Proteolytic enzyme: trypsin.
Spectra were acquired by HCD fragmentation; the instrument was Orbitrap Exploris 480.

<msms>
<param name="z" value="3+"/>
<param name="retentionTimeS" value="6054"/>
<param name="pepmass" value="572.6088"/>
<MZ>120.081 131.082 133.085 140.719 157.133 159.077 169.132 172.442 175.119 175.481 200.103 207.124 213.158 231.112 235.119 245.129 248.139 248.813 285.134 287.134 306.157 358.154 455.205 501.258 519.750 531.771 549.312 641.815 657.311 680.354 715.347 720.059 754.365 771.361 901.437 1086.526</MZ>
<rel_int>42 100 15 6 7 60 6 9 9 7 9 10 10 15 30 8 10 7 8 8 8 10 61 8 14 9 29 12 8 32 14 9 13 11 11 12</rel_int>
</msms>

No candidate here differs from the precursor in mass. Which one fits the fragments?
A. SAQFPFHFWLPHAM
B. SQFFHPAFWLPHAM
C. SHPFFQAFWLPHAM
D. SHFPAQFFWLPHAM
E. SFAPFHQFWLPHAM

Option: A; peptide: SAQFPFHFWLPHAM. The b and y ion matches total 9 for A, 4 for B, 4 for C, 4 for D and 5 for E.

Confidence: 99%
What each peak is: y3 = 358.154 | y4 = 455.205 | y6 = 754.365 | y7 = 901.437 | y8^2 = 519.750 | y10^2 = 641.815 | y11^2 = 715.347 | b2 = 159.077 | b3 = 287.134 | a2 = 131.082 | internal AQ = 200.103 | internal PH-CO = 207.124 | internal PH = 235.119 | internal FP = 245.129 | internal FH = 285.134 | internal PHA = 306.157 | Imm-F = 120.081